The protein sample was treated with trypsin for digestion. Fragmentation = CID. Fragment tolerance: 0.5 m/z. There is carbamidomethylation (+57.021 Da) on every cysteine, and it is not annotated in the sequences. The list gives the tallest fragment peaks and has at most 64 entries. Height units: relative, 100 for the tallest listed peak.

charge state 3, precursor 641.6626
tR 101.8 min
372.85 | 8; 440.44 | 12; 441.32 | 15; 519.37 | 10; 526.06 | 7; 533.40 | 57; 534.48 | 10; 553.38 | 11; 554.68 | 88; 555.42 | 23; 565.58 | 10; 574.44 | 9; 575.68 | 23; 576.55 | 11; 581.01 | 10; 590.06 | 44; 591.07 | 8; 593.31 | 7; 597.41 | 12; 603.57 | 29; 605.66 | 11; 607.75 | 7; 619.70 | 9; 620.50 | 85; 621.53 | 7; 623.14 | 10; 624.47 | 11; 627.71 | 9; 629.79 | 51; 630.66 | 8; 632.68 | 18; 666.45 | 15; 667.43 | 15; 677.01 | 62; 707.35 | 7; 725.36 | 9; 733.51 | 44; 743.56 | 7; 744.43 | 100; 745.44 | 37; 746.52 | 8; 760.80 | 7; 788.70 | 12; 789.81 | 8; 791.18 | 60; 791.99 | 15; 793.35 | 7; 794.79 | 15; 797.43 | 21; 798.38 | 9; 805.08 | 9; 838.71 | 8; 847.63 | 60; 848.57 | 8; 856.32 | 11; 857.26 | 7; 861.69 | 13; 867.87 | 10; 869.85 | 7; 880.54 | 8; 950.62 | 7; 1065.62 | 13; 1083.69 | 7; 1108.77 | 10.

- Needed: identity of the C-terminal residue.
  R (arginine).

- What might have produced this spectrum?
  1) QTIDLLMPMSEAHASLR[+10.0083], probability 0.99

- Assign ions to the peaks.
  553.38,b5-H2O
554.68,y10^2+
565.58,y15^3+ or b10^2+
593.31,y5
620.50,y11^2+
667.43,b6-NH3
677.01,y12^2+
733.51,y13^2+
791.18,y14^2+
793.35,y7
797.43,b7-H2O
798.38,b7-H2O 13C
847.63,y15^2+
869.85,b16^2+
880.54,y8

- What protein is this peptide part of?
  Phenylalanine--tRNA ligase beta subunit (pheT, Q9AGR3), residues 538 to 554 (other genes whose proteins hold it: 4).

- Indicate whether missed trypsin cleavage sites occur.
  No, none.

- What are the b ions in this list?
  b16.

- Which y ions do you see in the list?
  y5, y7, y8, y10, y11, y12, y13, y14 and y15.